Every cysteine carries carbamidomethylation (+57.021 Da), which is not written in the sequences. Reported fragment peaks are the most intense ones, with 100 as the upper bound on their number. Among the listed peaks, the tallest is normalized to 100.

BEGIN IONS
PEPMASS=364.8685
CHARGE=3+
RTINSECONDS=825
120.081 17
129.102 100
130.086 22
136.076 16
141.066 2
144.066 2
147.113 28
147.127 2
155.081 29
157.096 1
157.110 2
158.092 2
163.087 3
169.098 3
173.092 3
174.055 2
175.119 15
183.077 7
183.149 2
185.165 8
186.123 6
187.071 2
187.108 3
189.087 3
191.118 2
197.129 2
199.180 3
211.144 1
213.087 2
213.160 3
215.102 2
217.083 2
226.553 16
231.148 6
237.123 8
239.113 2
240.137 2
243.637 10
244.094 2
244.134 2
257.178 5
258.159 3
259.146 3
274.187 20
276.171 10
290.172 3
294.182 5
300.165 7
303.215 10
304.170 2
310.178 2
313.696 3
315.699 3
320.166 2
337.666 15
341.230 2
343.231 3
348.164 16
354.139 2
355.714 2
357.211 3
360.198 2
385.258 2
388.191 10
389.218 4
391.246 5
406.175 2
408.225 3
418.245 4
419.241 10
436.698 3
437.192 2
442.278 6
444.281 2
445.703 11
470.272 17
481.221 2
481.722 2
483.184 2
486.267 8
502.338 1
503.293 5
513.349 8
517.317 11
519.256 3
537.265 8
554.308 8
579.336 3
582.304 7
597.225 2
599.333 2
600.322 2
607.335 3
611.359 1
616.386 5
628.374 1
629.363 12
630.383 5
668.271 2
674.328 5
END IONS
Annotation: 175.12 y1; 274.19 y2; 389.22 y3; 486.27 y4; 243.64 y4 2+; 341.23 b3; 470.27 b4; 607.34 b5; 304.17 b5 2+; 157.11 y1-H2O; 158.09 y1-NH3; 442.28 a4; 579.34 a5
Possible sequences: {"RIAEHPDVR": "80%"}

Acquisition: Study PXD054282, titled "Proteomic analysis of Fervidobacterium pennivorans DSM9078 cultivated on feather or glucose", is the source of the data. Sample from Fervidobacterium pennivorans DSM 9078. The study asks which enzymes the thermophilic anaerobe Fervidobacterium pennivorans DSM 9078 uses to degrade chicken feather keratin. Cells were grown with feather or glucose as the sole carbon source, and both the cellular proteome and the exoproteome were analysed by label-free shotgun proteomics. Sample details: strain: DSM 9078; genome: CP003260. Protein digestion was performed with trypsin. Instrument: Orbitrap Exploris 480.